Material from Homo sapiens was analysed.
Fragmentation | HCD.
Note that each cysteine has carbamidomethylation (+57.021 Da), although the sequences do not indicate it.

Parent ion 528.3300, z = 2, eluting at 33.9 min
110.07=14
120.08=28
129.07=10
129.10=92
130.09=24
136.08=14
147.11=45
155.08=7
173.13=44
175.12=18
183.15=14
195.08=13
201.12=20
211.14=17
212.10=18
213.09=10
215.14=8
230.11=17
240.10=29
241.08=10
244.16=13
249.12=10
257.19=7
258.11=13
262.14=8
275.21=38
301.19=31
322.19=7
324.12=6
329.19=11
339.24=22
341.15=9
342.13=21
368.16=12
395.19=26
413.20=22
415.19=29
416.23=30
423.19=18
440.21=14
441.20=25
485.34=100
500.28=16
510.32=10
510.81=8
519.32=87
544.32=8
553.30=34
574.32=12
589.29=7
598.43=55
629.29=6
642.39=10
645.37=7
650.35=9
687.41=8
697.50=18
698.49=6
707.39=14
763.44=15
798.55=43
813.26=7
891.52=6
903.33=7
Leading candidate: QETVLPIKK, probability 0.90
Modifications: none; Monoisotopic mass: 1054.6386 Da; Source protein: Methyl-CpG-binding protein 2 (MECP2, P51608); Observed mass: 1054.645 Da; Residues whose order the peaks leave open: Q1-E2, P6-I7
What each peak is: y1-H2O = 129.10; y1-NH3 = 130.09; y1 = 147.11; TV-CO internal = 173.13; LP-CO internal = 183.15; TV internal = 201.12; LP internal = 211.14; a2 = 230.11; b2-H2O = 240.10; b2-NH3 = 241.08; y2-H2O = 257.19; b2 = 258.11; y2 = 275.21; PIK internal = 339.24; b3-H2O = 341.15; b3-NH3 = 342.13; b4-H2O = 440.21; b4-NH3 = 441.20; y4 = 485.34; parent-H2O++ = 519.32; b5-H2O = 553.30; y5 = 598.43; b6-H2O = 650.35; y6 = 697.50; b7-H2O = 763.44; y7 = 798.55